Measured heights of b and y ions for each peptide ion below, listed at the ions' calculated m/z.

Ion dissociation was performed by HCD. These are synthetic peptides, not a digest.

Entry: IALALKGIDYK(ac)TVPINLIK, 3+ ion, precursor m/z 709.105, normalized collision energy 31
147.113	100	y1
185.128	260	b2
260.197	50	y2
298.213	110	b3
349.234	110	y6^2
369.250	110	b4
398.768	20	y7^2
482.334	50	b5
487.324	80	y4
534.345	20	y9^2
610.429	20	b6
614.869	10	b11^2
665.392	20	b12^2
667.450	70	b7
697.461	999	y6
780.534	90	b8
796.529	190	y7
822.490	80	y14^2
879.032	50	y15^2
895.561	120	b9
897.577	410	y8
914.551	70	y16^2
971.093	120	y17^2
1006.611	80	y18^2
1058.625	110	b10
1067.682	50	y9
1228.730	20	b11
1230.746	50	y10
1345.773	50	y11
1515.878	40	y13

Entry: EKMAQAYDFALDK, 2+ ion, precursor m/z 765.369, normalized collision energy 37
147.113	500	y1
258.145	383	b2
262.140	999	y2
375.224	599	y3
389.185	749	b3
446.261	583	y4
460.222	166	b4
469.208	133	b8^2
588.281	67	b5
593.329	716	y5
659.318	50	b6
700.848	33	y12^2
708.356	383	y6
822.381	17	b7
871.420	416	y7
937.408	117	b8
942.457	549	y8
1070.515	150	y9
1084.477	17	b9
1141.552	416	y10
1155.514	33	b10
1272.593	333	y11

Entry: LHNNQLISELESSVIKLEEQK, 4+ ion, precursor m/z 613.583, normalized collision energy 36
147.113	210	y1
240.122	80	b4^2
251.150	290	b2
275.171	150	y2
304.151	230	b5^2
360.693	80	b6^2
365.193	100	b3
404.214	90	y3
479.236	180	b4
533.257	130	y4
537.314	80	y9^2
580.830	160	y10^2
607.295	999	b5
645.351	160	y11^2
646.341	290	y5
701.893	230	y12^2
720.379	709	b6
766.414	90	y13^2
774.436	340	y6
809.930	320	y14^2
833.463	80	b7
866.472	40	y15^2
887.520	350	y7
903.491	50	b16^2
920.495	30	b8
986.588	130	y8
1049.537	40	b9
1073.620	190	y9
1160.652	260	y10
1289.695	140	y11
1291.664	50	b11
1402.779	40	y12

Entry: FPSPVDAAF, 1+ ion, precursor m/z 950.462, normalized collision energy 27
237.123	20	y2
245.128	170	b2
332.160	170	b3
423.187	30	y4
429.213	60	b4
528.282	410	b5
619.309	999	y6
643.309	639	b6
706.341	160	y7
714.346	450	b7
785.383	729	b8
803.393	290	y8